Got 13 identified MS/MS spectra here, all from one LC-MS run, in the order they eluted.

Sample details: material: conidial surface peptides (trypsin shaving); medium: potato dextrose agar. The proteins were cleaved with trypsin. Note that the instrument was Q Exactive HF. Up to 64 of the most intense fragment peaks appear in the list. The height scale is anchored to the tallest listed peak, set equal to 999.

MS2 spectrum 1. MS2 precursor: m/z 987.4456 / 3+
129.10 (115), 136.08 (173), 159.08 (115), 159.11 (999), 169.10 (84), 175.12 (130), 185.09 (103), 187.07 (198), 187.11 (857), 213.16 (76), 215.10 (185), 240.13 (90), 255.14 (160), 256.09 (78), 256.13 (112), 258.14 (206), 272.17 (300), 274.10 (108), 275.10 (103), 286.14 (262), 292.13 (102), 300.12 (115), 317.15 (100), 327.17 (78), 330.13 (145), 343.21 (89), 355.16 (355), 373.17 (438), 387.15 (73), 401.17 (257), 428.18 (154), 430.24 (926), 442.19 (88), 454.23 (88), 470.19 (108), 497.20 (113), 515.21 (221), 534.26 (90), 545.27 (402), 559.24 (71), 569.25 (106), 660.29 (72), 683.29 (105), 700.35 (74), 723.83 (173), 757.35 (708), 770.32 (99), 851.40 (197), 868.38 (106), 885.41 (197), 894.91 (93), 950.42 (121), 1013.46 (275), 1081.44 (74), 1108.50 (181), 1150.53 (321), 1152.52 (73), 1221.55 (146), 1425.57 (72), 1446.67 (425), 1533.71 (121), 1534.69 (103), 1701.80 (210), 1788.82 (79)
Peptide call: SVADVDASPSDQSPASPQAHQQPDDSAPR
Confidence in the match: 0.99
Competing matches: none close
Matched intensity: 83%
Stretches of unproven order: S1-V2, V5-S8, P9-Q12, P14-A15, P17-Q18
Matched peaks:
mz,ion
175.12,y1
272.17,y2
343.21,y3
430.24,y4
545.27,y5
660.29,y6
757.35,y7
885.41,y8
1013.46,y9
1150.53,y10
1221.55,y11
1446.67,y13
723.83,y13^2+
1533.71,y14
1701.80,y16
851.40,y16^2+
1788.82,y17
894.91,y17^2+
1108.50,y21^2+
187.11,b2
258.14,b3
373.17,b4
255.14,y2-NH3
868.38,y8-NH3
169.10,b2-H2O
240.13,b3-H2O
355.16,b4-H2O
454.23,b5-H2O
569.25,b6-H2O
159.11,a2
159.08,internal-AS
185.09,internal-SP
187.07,internal-AD
215.10,internal-DV
256.09,internal-DAS-H2O
256.13,internal-ASP
274.10,internal-DAS
286.14,internal-VAD
300.12,internal-PSD
330.13,internal-DVD
387.15,internal-SPSD
401.17,internal-ADVD
515.21,internal-PSDQS

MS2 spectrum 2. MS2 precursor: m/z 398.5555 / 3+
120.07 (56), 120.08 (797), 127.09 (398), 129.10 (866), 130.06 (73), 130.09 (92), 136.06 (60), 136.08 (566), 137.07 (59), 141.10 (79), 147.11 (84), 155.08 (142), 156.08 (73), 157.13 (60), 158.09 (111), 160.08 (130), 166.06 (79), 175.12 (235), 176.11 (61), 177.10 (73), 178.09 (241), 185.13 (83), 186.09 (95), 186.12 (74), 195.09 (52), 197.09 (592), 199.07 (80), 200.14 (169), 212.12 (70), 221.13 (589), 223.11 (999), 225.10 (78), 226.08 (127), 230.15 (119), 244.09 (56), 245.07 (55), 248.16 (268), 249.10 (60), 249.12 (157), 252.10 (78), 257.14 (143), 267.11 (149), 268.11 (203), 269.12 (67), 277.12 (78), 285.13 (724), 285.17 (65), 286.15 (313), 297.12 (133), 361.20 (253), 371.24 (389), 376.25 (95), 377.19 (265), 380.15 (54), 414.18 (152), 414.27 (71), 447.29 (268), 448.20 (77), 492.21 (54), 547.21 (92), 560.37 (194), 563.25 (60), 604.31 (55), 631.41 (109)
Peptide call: TFENAAIAKTK
Confidence in the match: 0.99
Competing matches: none close
Matched intensity: 31%
Stretches of unproven order: T1-F2, E3-N4
Matched peaks:
mz,ion
147.11,y1
248.16,y2
376.25,y3
447.29,y4
560.37,y5
631.41,y6
249.12,b2
492.21,b4
563.25,b5
129.10,y1-H2O
130.09,y1-NH3
230.15,y2-H2O
221.13,a2
414.27,internal-IAKT
120.08,immonium F

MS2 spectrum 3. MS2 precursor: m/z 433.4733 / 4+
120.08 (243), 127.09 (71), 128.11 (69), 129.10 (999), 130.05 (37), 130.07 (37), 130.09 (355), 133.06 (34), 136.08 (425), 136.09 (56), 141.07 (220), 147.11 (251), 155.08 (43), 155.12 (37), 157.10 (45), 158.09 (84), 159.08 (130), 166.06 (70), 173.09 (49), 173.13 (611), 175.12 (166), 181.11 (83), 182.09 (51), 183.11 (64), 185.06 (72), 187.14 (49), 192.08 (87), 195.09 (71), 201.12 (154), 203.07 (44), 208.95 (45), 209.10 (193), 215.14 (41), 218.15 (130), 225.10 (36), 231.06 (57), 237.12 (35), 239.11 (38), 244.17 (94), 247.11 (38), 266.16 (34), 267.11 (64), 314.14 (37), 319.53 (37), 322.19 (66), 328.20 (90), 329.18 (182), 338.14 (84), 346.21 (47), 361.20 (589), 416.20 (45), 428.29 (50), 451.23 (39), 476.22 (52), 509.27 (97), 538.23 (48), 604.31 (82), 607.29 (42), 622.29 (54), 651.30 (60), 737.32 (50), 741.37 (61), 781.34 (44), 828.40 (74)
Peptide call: IAHEAEKDLNTYQAK
Confidence in the match: 0.99
Competing matches: none close
Matched intensity: 40%
Stretches of unproven order: I1-H3, A5-E6, K7-T11
Matched peaks:
mz,ion
147.11,y1
218.15,y2
346.21,y3
509.27,y4
322.19,b3
451.23,b4
651.30,b6
129.10,y1-H2O
130.09,y1-NH3
201.12,y2-NH3
328.20,y3-H2O
329.18,y3-NH3
338.14,internal-AHE
136.08,immonium Y

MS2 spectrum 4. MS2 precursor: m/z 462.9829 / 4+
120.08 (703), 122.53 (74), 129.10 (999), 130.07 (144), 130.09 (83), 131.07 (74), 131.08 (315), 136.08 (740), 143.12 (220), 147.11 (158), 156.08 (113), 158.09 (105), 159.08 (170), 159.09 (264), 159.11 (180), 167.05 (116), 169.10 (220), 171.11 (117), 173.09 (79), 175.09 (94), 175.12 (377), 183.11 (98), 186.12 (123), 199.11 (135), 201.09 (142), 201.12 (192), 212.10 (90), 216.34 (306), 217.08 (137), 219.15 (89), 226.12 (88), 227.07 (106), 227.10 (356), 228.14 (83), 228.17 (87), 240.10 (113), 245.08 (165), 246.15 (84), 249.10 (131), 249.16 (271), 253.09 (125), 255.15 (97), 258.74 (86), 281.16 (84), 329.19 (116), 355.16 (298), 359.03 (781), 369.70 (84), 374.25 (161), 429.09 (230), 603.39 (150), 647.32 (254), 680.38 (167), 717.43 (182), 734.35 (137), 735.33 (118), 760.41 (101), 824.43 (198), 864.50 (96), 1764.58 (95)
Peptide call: SAPEQVEDEFNTKKAR
Confidence in the match: 0.90
Competing matches: none close
Matched intensity: 23%
Stretches of unproven order: S1-A2, P3-E9, T12-K13
Matched peaks:
mz,ion
175.12,y1
246.15,y2
374.25,y3
603.39,y5
717.43,y6
864.50,y7
159.08,b2
158.09,y1-NH3
131.08,a2
228.14,a3
355.16,internal-PEQ
120.08,immonium F

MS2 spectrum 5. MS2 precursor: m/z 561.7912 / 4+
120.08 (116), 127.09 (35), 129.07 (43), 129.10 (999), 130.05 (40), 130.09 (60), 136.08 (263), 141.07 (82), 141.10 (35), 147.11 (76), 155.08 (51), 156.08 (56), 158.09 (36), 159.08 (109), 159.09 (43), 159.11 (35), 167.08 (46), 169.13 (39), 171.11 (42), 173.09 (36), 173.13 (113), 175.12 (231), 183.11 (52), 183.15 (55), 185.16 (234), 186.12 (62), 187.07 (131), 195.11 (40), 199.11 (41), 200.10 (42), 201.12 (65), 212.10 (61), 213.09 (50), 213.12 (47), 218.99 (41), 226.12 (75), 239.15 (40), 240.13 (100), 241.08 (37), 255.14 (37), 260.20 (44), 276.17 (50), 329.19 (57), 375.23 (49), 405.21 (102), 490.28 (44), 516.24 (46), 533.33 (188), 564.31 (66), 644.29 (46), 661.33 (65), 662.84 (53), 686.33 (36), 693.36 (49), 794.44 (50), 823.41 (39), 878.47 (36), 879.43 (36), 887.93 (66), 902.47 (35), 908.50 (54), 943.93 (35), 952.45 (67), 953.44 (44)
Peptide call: LVKEEASYHRELQQQTER
Confidence in the match: 0.90
Competing matches: none close
Matched intensity: 26%
Stretches of unproven order: L1-K3, A6-Y8, H9-E11, L12-Q13, T16-E17
Matched peaks:
mz,ion
175.12,y1
405.21,y3
661.33,y5
902.47,y7
662.84,y10^2+
823.41,y13^2+
887.93,y14^2+
952.45,y15^2+
158.09,y1-NH3
516.24,y4-NH3
644.29,y5-NH3
943.93,y15-NH3^2+
185.16,a2
136.08,immonium Y

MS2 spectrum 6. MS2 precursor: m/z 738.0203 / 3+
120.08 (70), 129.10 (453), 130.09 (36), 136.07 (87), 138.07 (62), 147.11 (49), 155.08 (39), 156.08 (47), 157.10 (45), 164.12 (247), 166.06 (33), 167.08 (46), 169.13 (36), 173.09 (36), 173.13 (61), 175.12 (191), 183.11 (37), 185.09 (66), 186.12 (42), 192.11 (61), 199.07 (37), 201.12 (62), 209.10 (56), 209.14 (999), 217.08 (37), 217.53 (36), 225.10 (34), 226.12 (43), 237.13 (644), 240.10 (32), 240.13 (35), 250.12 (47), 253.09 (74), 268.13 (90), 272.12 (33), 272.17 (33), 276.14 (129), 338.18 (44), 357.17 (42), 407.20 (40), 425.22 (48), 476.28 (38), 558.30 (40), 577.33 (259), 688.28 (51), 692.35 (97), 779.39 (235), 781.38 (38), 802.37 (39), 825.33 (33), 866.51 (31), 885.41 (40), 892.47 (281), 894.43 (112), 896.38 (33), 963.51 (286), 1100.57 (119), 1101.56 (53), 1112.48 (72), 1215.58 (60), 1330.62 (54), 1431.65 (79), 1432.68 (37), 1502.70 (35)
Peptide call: HVTSPSTATDDHALSDTTSIR
Confidence in the match: 0.99
Competing matches: none close
Matched intensity: 70%
Stretches of unproven order: H1-V2, P5-S6, T18-I20
Matched peaks:
mz,ion
175.12,y1
476.28,y4
577.33,y5
692.35,y6
779.39,y7
892.47,y8
963.51,y9
1100.57,y10
1215.58,y11
1330.62,y12
1431.65,y13
1502.70,y14
802.37,y15^2+
894.43,y17^2+
237.13,b2
338.18,b3
425.22,b4
781.38,b8
1112.48,b11
885.41,y17-H2O^2+
407.20,b4-H2O
209.14,a2
155.08,internal-TA-H2O
157.10,internal-SP-CO
167.08,internal-SP-H2O
173.09,internal-TA
173.13,internal-VT-CO
183.11,internal-VT-H2O
185.09,internal-SP
199.07,internal-TD-H2O
201.12,internal-VT
209.10,internal-HA
217.08,internal-TD
225.10,internal-DH-CO
253.09,internal-DH
272.12,internal-SPS
357.17,internal-PSTA

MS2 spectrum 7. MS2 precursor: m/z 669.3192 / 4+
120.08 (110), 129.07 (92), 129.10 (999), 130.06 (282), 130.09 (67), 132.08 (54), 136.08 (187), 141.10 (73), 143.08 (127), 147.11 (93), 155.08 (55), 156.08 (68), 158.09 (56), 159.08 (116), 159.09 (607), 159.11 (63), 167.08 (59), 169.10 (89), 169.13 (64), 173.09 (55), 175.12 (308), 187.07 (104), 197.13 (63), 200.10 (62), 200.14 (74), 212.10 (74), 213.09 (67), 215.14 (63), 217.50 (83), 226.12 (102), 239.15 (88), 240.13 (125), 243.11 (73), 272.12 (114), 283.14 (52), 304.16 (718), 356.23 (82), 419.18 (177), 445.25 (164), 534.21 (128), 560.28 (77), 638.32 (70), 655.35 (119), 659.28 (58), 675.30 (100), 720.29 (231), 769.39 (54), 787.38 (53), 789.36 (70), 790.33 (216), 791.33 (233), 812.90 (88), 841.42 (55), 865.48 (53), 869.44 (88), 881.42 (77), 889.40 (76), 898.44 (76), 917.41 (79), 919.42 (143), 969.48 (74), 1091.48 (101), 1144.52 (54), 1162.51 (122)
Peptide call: KQVNQGWGAQTGEKAGDKAWDDER
Confidence in the match: 0.99
Competing matches: none close
Matched intensity: 53%
Stretches of unproven order: K1-V3, N4-G6, T11-K14, G16-D17
Matched peaks:
mz,ion
175.12,y1
304.16,y2
419.18,y3
534.21,y4
720.29,y5
791.33,y6
919.42,y7
1091.48,y9
1162.51,y10
789.36,y14^2+
917.41,y17^2+
356.23,b3
655.35,b6
841.42,b7
898.44,b8
969.48,b9
158.09,y1-NH3
1144.52,y10-H2O
239.15,b2-H2O
240.13,b2-NH3
120.08,b2-H2O^2+
638.32,b6-NH3
881.42,b8-NH3
129.07,internal-GA
159.08,internal-TG
187.07,internal-GE
200.10,internal-AQ
200.14,internal-KA
243.11,internal-NQ
159.09,immonium W

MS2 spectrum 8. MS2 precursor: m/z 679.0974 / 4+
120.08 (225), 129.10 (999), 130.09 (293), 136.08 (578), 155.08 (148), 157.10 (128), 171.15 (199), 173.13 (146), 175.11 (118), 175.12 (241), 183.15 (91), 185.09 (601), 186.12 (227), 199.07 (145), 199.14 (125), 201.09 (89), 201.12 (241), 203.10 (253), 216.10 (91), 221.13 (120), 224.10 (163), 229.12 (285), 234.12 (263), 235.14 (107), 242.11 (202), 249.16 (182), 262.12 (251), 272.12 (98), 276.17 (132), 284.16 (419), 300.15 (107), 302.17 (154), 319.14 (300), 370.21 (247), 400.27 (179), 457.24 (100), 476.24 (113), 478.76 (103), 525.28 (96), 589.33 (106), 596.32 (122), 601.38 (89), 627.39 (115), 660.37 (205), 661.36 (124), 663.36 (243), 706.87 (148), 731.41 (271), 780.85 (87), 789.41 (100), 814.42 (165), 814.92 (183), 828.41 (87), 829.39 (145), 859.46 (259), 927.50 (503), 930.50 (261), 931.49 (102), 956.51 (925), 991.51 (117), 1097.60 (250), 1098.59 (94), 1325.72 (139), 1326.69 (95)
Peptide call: TTVVEDSPGSITNSPSGKPEEALRGGK
Confidence in the match: 0.90
Competing matches: none close
Matched intensity: 48%
Stretches of unproven order: V4-S7, G9-I11, T12-N13, P15-K18, A22-K27
Matched peaks:
mz,ion
601.38,y6
859.46,y8
956.51,y9
478.76,y9^2+
1325.72,y13
663.36,y13^2+
706.87,y14^2+
814.42,y16^2+
991.51,y20^2+
661.36,y20^3+
203.10,b2
302.17,b3
829.39,b8
129.10,y1-H2O
130.09,y1-NH3
186.12,y2-H2O
185.09,b2-H2O
284.16,b3-H2O
175.11,a2
224.10,internal-SPG-H2O
242.11,internal-SPG
272.12,internal-SPS
370.21,internal-PSGK
814.92,y16^2+ isotope
Probably mixed in: NFGIGQDVQPKR/2 at m/z 679.86, with y1 175.12, b2 262.12, b3 319.14, y3 400.27, y5 627.39, y8 927.50, y10 1097.60

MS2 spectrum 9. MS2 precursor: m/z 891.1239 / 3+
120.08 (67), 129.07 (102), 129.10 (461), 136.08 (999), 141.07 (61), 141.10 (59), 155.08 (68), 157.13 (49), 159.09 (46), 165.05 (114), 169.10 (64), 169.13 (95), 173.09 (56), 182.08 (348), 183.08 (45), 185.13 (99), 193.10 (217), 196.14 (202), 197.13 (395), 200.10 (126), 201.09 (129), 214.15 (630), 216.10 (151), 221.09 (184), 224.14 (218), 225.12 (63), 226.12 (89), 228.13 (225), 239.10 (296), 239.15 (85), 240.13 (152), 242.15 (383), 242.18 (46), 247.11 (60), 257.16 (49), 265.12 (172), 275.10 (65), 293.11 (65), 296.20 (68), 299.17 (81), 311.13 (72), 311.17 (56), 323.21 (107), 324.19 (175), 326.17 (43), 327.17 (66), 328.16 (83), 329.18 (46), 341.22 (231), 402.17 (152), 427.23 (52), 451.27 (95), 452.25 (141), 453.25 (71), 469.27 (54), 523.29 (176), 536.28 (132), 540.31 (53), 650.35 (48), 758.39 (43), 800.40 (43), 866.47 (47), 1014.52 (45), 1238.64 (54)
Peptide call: QLVQAQKSASVDEKTKSQLAEYGY
Confidence in the match: 0.90
Competing matches: none close
Matched intensity: 64%
Source protein: 60S ribosomal protein L16 (ALT_8515, A0AAN4TEU9)
Location: 179-202
Stretches of unproven order: Q1-L2, Q6-E21
Matched peaks:
mz,ion
182.08,y1
239.10,y2
402.17,y3
242.15,b2
341.22,b3
469.27,b4
540.31,b5
221.09,y2-H2O
224.14,b2-H2O
225.12,b2-NH3
323.21,b3-H2O
324.19,b3-NH3
451.27,b4-H2O
523.29,b5-NH3
866.47,b8-NH3
1238.64,b12-NH3
214.15,a2
157.13,internal-LA-CO
173.09,internal-AE-CO
183.08,internal-AE-H2O
185.13,internal-LA
200.10,internal-QA
201.09,internal-AE
216.10,internal-SQ
228.13,internal-VQ
257.16,internal-QK
265.12,internal-EY-CO
275.10,internal-EY-H2O
293.11,internal-EY
299.17,internal-VQA
328.16,internal-QAQ
427.23,internal-VQAQ
136.08,immonium Y

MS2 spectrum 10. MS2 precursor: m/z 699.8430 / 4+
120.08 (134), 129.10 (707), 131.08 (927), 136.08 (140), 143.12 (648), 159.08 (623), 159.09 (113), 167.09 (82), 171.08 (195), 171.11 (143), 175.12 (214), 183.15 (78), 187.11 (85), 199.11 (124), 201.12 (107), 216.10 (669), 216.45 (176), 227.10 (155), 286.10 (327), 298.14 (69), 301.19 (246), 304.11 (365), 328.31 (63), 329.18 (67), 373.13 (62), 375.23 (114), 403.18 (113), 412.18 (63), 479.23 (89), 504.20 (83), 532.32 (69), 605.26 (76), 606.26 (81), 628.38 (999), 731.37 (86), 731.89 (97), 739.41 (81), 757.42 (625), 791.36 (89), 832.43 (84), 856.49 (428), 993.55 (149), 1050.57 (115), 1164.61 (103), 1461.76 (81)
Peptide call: SAGISTDVKMEDTPEANGHVEPGVSLR
Confidence in the match: 0.90
Competing matches: none close
Matched intensity: 76%
Stretches of unproven order: S1-A2, S5-T13, P14-A16, P22-V24, S25-L26
Matched peaks:
mz,ion
175.12,y1
375.23,y3
628.38,y6
757.42,y7
856.49,y8
993.55,y9
1050.57,y10
1164.61,y11
1461.76,y14
731.37,y14^2+
159.08,b2
216.10,b3
329.18,b4
739.41,y7-H2O
131.08,a2
301.19,a4
143.12,internal-GI-CO
171.11,internal-GI
187.11,internal-VS
199.11,internal-TP
201.12,internal-IS
227.10,internal-PE
286.10,internal-STD-H2O
304.11,internal-STD
403.18,internal-STDV
412.18,internal-PEAN
606.26,internal-PEANGH

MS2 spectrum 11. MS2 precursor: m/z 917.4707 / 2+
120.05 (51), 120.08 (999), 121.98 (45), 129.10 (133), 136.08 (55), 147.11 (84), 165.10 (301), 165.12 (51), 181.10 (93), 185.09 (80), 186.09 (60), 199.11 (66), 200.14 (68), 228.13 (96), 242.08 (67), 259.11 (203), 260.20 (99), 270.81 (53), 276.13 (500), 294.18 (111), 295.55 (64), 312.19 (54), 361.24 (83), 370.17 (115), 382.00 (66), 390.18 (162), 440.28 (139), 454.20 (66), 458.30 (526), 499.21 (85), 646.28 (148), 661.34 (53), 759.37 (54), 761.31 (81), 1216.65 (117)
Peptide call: FQNLDPSNAEFIPTIK
Confidence in the match: 0.90
Competing matches: none close
Matched intensity: 79%
Source protein: Uncharacterized hemerythrin-like protein C869.06c (CNMCM8927_002568, A0AAN5YHM6)
Location: 122-137
Stretches of unproven order: F1-Q2, L4-D5, P6-I12
Matched peaks:
mz,ion
147.11,y1
260.20,y2
361.24,y3
458.30,y4
1216.65,y11
276.13,b2
390.18,b3
129.10,y1-H2O
440.28,y4-H2O
259.11,b2-NH3
181.10,internal-PT-H2O
185.09,internal-PS
199.11,internal-PT
200.14,internal-NL-CO
228.13,internal-NL
294.18,internal-IPT-H2O
312.19,internal-IPT
370.17,internal-PSNA
499.21,internal-PSNAE
646.28,internal-PSNAEF
120.08,immonium F

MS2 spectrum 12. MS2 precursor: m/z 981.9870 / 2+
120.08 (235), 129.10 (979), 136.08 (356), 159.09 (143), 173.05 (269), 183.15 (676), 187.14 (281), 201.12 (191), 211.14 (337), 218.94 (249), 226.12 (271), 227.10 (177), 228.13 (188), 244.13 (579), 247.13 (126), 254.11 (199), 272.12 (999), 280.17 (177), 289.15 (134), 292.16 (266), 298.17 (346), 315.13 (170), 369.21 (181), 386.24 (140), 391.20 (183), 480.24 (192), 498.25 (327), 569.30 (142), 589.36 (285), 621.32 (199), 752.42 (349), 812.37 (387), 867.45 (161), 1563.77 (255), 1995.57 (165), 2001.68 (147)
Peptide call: DGVQPLSAEAGADYKTLDL
Confidence in the match: 0.90
Competing matches: none close
Matched intensity: 46%
Stretches of unproven order: D1-G2, P5-A10, G11-A12, K15-L17, D18-L19
Matched peaks:
mz,ion
247.13,y2
589.36,y5
752.42,y6
867.45,y7
498.25,y9^2+
1563.77,y15
173.05,b2
272.12,b3
254.11,b3-H2O
244.13,a3
280.17,internal-PLS-H2O
298.17,internal-PLS
315.13,internal-AGAD
369.21,internal-PLSA
136.08,immonium Y

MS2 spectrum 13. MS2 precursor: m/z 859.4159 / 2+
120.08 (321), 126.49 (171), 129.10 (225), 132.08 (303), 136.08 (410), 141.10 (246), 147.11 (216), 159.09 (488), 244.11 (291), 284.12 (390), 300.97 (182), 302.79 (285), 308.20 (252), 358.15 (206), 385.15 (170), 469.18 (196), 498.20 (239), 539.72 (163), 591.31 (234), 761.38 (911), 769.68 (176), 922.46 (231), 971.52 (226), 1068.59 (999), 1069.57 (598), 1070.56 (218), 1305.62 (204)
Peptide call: GWGGEYPPIPADMTVK
Confidence in the match: 0.90
Competing matches: none close
Matched intensity: 59%
Source protein: Hydrophobin (ALT_5438, A0AAN4PK28)
Location: 23-38
Stretches of unproven order: G1-W2, E5-Y6, P8-I9, P10-V15
Matched peaks:
mz,ion
147.11,y1
761.38,y7
971.52,y9
1068.59,y10
244.11,b2
358.15,b4
129.10,y1-H2O
469.18,b5-H2O
284.12,internal-PAD
308.20,internal-PPI
591.31,internal-PPIPAD
136.08,immonium Y
159.09,immonium W